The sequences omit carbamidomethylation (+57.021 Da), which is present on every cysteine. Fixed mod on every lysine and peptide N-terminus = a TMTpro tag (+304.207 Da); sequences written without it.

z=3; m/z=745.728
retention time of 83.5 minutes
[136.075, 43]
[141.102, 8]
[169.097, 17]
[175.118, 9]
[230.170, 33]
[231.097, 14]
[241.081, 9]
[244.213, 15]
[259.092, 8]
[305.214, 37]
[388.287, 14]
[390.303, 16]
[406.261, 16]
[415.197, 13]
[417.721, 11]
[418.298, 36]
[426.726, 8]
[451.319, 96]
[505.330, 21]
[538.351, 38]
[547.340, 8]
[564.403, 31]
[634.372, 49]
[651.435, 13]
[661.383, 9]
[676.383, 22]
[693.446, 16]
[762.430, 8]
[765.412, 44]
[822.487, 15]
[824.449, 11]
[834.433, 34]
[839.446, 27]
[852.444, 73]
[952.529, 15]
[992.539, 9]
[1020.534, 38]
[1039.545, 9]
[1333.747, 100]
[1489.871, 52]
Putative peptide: TVEMSPAYTEEELK, probability 99%
Modified residues: only the fixed ones
Chemical formula: C86[13C]14H161N17[15N]4O33S
Calculated mass: 2234.1637 Da
Matched intensity: 56%
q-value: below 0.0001
Residues whose order the peaks leave open: P6-A7, Y8-E10
Fragment annotation:
mz,ion
136.075,Imm-Y
141.102,int PA-CO
169.097,int PA
231.097,int TE
241.081,int EE-H2O
259.092,int EE
305.214,cleaved tag
406.261,b1
451.319,y1
505.330,b2
564.403,y2
634.372,b3
693.446,y3
765.412,b4
822.487,y4
824.449,a5
834.433,b5-H2O
852.444,b5
992.539,a7
1020.534,b7

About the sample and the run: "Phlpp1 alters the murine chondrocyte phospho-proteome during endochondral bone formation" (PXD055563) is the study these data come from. The sample material stems from Mus musculus. Conditions of this sample: material: chondrocytes; extract: total protein (unenriched); fraction: 06. Digestion enzyme: trypsin. Spectra from Orbitrap Fusion Lumos.